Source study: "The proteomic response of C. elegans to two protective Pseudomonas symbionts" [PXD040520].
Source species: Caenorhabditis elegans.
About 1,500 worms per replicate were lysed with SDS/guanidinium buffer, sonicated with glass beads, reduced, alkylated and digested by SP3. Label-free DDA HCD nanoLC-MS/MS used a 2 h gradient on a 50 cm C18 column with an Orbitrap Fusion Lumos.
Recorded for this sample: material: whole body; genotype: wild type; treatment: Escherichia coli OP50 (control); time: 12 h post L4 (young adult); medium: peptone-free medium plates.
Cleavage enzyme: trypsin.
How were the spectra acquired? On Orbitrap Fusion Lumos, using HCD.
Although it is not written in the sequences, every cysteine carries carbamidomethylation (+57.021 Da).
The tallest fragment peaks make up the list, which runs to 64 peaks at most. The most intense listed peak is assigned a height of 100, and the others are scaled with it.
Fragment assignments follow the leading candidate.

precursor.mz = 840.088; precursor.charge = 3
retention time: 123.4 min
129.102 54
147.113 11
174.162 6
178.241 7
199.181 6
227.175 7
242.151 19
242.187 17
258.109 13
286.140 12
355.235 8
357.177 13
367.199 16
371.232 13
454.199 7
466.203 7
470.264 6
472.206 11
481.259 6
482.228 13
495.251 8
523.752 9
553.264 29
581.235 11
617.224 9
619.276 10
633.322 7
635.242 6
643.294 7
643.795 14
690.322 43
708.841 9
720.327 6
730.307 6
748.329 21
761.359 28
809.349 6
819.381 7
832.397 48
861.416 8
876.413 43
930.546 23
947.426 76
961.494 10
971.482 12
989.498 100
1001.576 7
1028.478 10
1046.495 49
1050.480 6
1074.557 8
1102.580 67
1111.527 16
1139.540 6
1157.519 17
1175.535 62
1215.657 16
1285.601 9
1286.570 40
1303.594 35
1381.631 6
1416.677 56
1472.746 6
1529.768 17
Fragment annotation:
- y1-H2O, 129.102
- y1, 147.113
- int. LI-CO, 199.181
- int. LI, 227.175
- int. LQ, 242.151
- b2, 242.187
- int. QE, 258.109
- int. VDA, 286.140
- int. ILQ, 355.235
- int. QEV, 357.177
- y3, 367.199
- b3, 371.232
- int. LQEV, 470.264
- int. QEVD, 472.206
- y4, 482.228
- b9²⁺, 495.251
- y10²⁺, 523.752
- y5, 553.264
- b5, 633.322
- y12-H2O²⁺, 643.294
- y12-NH3²⁺, 643.795
- y6, 690.322
- y13²⁺, 708.841
- y7, 761.359
- b7, 819.381
- y8, 832.397
- b8, 876.413
- y9, 947.426
- b9-H2O, 971.482
- b9, 989.498
- y10-H2O, 1028.478
- y10, 1046.495
- b10, 1102.580
- y11-H2O, 1157.519
- y11, 1175.535
- b11, 1215.657
- y12-NH3, 1286.570
- y12, 1303.594
- y13, 1416.677
- y14, 1529.768
Candidate: IKEFDDAGLILQEVDAAHADGYK
Posterior probability: 99%
Close rivals: n/a
PTMs: none
Theoretical neutral mass: 2517.2387 Da
Explained intensity: 83%
Cleavages seen: 18 of 22
Source protein: Nucleolar protein 56 (nol-56, Q21276)
Protein positions: 21-43
Measured neutral mass: 2517.242 Da
Order not shown by the fragments: I1-K2, F4-D5, D6-A7, G21-Y22